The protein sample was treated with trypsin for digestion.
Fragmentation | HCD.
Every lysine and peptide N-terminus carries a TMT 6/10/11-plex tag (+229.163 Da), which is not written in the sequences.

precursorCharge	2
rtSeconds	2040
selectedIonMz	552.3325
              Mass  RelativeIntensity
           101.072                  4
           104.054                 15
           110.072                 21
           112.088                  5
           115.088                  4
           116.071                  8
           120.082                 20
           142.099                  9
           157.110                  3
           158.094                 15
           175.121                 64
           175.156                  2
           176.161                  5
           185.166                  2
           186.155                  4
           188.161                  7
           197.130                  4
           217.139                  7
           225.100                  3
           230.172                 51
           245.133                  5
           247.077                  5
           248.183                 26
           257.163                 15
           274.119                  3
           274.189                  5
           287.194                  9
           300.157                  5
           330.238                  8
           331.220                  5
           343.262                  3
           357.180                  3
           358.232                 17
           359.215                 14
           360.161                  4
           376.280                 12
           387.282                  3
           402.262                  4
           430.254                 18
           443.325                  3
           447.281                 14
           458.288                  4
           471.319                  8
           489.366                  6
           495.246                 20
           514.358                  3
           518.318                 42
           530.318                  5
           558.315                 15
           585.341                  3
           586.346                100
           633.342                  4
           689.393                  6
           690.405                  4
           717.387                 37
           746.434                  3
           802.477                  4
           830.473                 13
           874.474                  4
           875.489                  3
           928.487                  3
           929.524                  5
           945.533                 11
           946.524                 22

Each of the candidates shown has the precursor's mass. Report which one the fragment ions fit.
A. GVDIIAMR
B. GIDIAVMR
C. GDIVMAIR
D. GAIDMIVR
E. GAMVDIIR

GAIDMIVR, candidate D.

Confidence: 99%
Identified fragments: 175.121 -> y1 +R | 274.189 -> y2 +V | 518.318 -> y4 +MI | 633.342 -> y5 +D | 746.434 -> y6 +I | 287.194 -> b1 +G | 358.232 -> b2 +A | 471.319 -> b3 +I | 586.346 -> b4 +D | 717.387 -> b5 +M | 830.473 -> b6 +I | 157.110 -> y1-18 | 158.094 -> y1-17 | 257.163 -> y2-17 | 330.238 -> a2 | 443.325 -> a3 | 689.393 -> a5 | 802.477 -> a6 | 217.139 -> internal MI-28 | 245.133 -> internal MI | 247.077 -> internal DM | 300.157 -> internal AID | 360.161 -> internal IDM | 104.054 -> M immonium | 112.088 -> R-17 immonium | 230.172 -> tag ion